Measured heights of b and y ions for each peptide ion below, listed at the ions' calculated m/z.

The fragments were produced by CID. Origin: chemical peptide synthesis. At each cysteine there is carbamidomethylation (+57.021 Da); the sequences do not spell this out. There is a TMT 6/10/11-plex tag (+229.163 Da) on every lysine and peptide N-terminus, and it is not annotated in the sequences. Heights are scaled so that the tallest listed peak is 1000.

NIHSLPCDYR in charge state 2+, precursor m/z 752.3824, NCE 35
mass 338.1823 h 860 ann y(2)
mass 344.2131 h 160 ann b(1)
mass 453.2092 h 10 ann y(3)
mass 457.2972 h 190 ann b(2)
mass 524.2375 h 10 ann y(8)^2+
mass 583.7949 h 40 ann b(8)^2+
mass 594.3561 h 190 ann b(3)
mass 613.2399 h 10 ann y(4)
mass 665.3266 h 30 ann b(9)^2+
mass 681.3881 h 180 ann b(4)
mass 710.2927 h 330 ann y(5)
mass 794.4722 h 360 ann b(5)
mass 823.3767 h 90 ann y(6)
mass 891.5250 h 20 ann b(6)
mass 910.4088 h 230 ann y(7)
mass 1047.4677 h 310 ann y(8)
mass 1051.5557 h 10 ann b(7)
mass 1160.5518 h 80 ann y(9)
mass 1166.5825 h 1000 ann b(8)
mass 1329.6459 h 40 ann b(9)

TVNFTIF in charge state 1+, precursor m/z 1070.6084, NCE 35
mass 331.2179 h 111 ann b(1)
mass 430.2863 h 270 ann b(2)
mass 527.2864 h 16 ann y(4)
mass 544.3292 h 492 ann b(3)
mass 691.3976 h 556 ann b(4)
mass 740.3978 h 32 ann y(6)
mass 792.4453 h 1000 ann b(5)
mass 905.5294 h 778 ann b(6)

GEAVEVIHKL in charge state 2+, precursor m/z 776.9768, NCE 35
mass 287.1917 h 30 ann b(1)
mass 416.2343 h 140 ann b(2)
mass 487.2714 h 140 ann b(3)
mass 489.3598 h 240 ann y(2)
mass 532.8005 h 50 ann b(8)^2+
mass 533.8447 h 20 ann y(7)^2+
mass 586.3398 h 170 ann b(4)
mass 626.4187 h 320 ann y(3)
mass 633.8846 h 40 ann y(9)^2+
mass 711.4294 h 1000 ann b(9)^2+
mass 715.3824 h 310 ann b(5)
mass 739.5027 h 220 ann y(4)
mass 814.4508 h 280 ann b(6)
mass 838.5712 h 170 ann y(5)
mass 927.5349 h 260 ann b(7)
mass 967.6138 h 150 ann y(6)
mass 1064.5938 h 130 ann b(8)
mass 1066.6823 h 80 ann y(7)
mass 1137.7194 h 110 ann y(8)
mass 1266.7620 h 30 ann y(9)

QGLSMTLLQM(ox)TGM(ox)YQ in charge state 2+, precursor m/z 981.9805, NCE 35
mass 310.1397 h 60 ann y(2)
mass 358.2288 h 40 ann b(1)
mass 415.2502 h 30 ann b(2)
mass 457.1751 h 40 ann y(3)
mass 514.1966 h 70 ann y(4)
mass 528.3343 h 150 ann b(3)
mass 615.2443 h 240 ann y(5)
mass 746.4068 h 360 ann b(5)
mass 762.2797 h 300 ann y(6)
mass 847.4545 h 240 ann b(6)
mass 890.3383 h 590 ann y(7)
mass 960.5386 h 600 ann b(7)
mass 1003.4223 h 290 ann y(8)
mass 1073.6227 h 1000 ann b(8)
mass 1116.5063 h 130 ann y(9)
mass 1201.6812 h 560 ann b(9)
mass 1217.5541 h 150 ann y(10)
mass 1348.5946 h 320 ann y(11)
mass 1435.6266 h 80 ann y(12)
mass 1449.7643 h 170 ann b(11)
mass 1506.7858 h 70 ann b(12)
mass 1605.7321 h 40 ann y(14)
mass 1653.8212 h 130 ann b(13)
mass 1816.8845 h 20 ann b(14)

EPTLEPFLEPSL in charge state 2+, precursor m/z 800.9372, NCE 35
mass 316.1867 h 490 ann y(3)
mass 359.2128 h 90 ann b(1)
mass 445.2293 h 100 ann y(4)
mass 557.3132 h 680 ann b(3)
mass 558.3134 h 60 ann y(5)
mass 670.3973 h 1000 ann b(4)
mass 931.4771 h 30 ann y(8)
mass 1043.5610 h 70 ann b(7)
mass 1044.5612 h 60 ann y(9)
mass 1156.6451 h 210 ann b(8)
mass 1242.6616 h 40 ann y(11)
mass 1285.6877 h 870 ann b(9)

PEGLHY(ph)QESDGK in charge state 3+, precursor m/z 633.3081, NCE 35
mass 217.1522 h 10 ann y(2)^2+
mass 274.6657 h 40 ann y(3)^2+
mass 327.2230 h 20 ann b(1)
mass 376.2757 h 410 ann y(1)
mass 382.2186 h 460 ann b(5)^2+
mass 433.2972 h 1000 ann y(2)
mass 446.7323 h 30 ann y(6)^2+
mass 456.2656 h 140 ann b(2)
mass 503.7335 h 530 ann b(6)^2+
mass 513.2870 h 180 ann b(3)
mass 548.3242 h 380 ann y(3)
mass 567.7628 h 620 ann b(7)^2+
mass 568.2471 h 460 ann y(7)^2+
mass 626.3711 h 310 ann b(4)
mass 635.3562 h 10 ann y(4)
mass 636.7766 h 20 ann y(8)^2+
mass 675.8000 h 240 ann b(9)^2+
mass 693.3186 h 80 ann y(9)^2+
mass 721.8293 h 70 ann y(10)^2+
mass 733.3135 h 700 ann b(10)^2+
mass 761.8243 h 40 ann b(11)^2+
mass 763.4300 h 350 ann b(5)
mass 764.3987 h 560 ann y(5)
mass 786.3506 h 40 ann y(11)^2+
mass 892.4573 h 170 ann y(6)
mass 1006.4597 h 80 ann b(6)
mass 1134.5182 h 10 ann b(7)
mass 1135.4871 h 90 ann y(7)

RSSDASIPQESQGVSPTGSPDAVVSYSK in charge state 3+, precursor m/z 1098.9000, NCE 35
mass 376.2757 h 40 ann y(1)
mass 386.2713 h 10 ann b(1)
mass 463.3078 h 100 ann y(2)
mass 473.3033 h 50 ann b(2)
mass 473.7614 h 10 ann b(7)^2+
mass 522.2878 h 10 ann b(8)^2+
mass 560.3354 h 20 ann b(3)
mass 586.3171 h 30 ann b(9)^2+
mass 597.8320 h 30 ann y(9)^2+
mass 626.3711 h 130 ann y(3)
mass 650.8384 h 100 ann b(10)^2+
mass 675.3623 h 390 ann b(4)
mass 694.3544 h 80 ann b(11)^2+
mass 713.4031 h 360 ann y(4)
mass 746.3994 h 80 ann b(5)
mass 758.3837 h 40 ann b(12)^2+
mass 768.9090 h 130 ann y(13)^2+
mass 786.8944 h 310 ann b(13)^2+
mass 812.4716 h 580 ann y(5)
mass 833.4315 h 100 ann b(6)
mass 836.4286 h 340 ann b(14)^2+
mass 861.9592 h 10 ann y(15)^2+
mass 879.9446 h 330 ann b(15)^2+
mass 890.4700 h 20 ann y(16)^2+
mass 911.5400 h 190 ann y(6)
mass 928.4710 h 60 ann b(16)^2+
mass 946.5155 h 1000 ann b(7)
mass 954.4992 h 30 ann y(17)^2+
mass 978.9949 h 120 ann b(17)^2+
mass 982.5771 h 410 ann y(7)
mass 1007.5056 h 150 ann b(18)^2+
mass 1043.5682 h 50 ann b(8)
mass 1051.0216 h 380 ann b(19)^2+
mass 1062.5365 h 50 ann y(19)^2+
mass 1157.0614 h 320 ann b(21)^2+
mass 1171.6268 h 50 ann b(9)
mass 1175.0922 h 740 ann y(21)^2+
mass 1192.5800 h 40 ann b(22)^2+
mass 1194.6567 h 470 ann y(9)
mass 1231.6343 h 50 ann y(22)^2+
mass 1242.1143 h 340 ann b(23)^2+
mass 1275.1503 h 20 ann y(23)^2+
mass 1281.6888 h 70 ann y(10)
mass 1291.6484 h 220 ann b(24)^2+
mass 1300.6694 h 120 ann b(10)
mass 1310.6688 h 90 ann y(24)^2+
mass 1335.1644 h 80 ann b(25)^2+
mass 1338.7102 h 170 ann y(11)
mass 1368.1823 h 40 ann y(25)^2+
mass 1387.7015 h 50 ann b(11)
mass 1416.6960 h 30 ann b(26)^2+
mass 1439.7579 h 70 ann y(12)
mass 1460.2122 h 40 ann b(27)^2+
mass 1515.7600 h 100 ann b(12)
mass 1536.8107 h 390 ann y(13)
mass 1572.7815 h 20 ann b(13)
mass 1623.8428 h 330 ann y(14)
mass 1671.8500 h 130 ann b(14)
mass 1722.9111 h 30 ann y(15)
mass 1758.8820 h 90 ann b(15)
mass 1779.9326 h 50 ann y(16)
mass 1995.0232 h 60 ann y(18)